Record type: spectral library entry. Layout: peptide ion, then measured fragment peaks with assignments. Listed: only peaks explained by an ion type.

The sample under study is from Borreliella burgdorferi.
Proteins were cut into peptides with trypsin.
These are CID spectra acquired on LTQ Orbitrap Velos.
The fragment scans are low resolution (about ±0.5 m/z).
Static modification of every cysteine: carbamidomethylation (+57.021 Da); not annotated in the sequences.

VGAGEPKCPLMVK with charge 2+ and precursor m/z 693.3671
{414.4, 79} <b5>
{487.0, 127} <y8 2+>
{571.0, 119} <b11 2+ or y10-H2O 2+>
{580.0, 141} <y10 2+>
{587.4, 135} <y5>
{606.4, 85} <y11-H2O 2+>
{615.4, 122} <y11 2+>
{644.0, 293} <y12 2+>
{684.4, 246} <parent-H2O 2+>
{747.3, 99} <y6>
{972.5, 1000} <y8>
{973.6, 395} <y8 isotope>
{1009.5, 101} <b10>
{1140.6, 199} <b11>
{1239.5, 172} <b12>
{1240.6, 77} <b12 isotope>
Conf.: 99%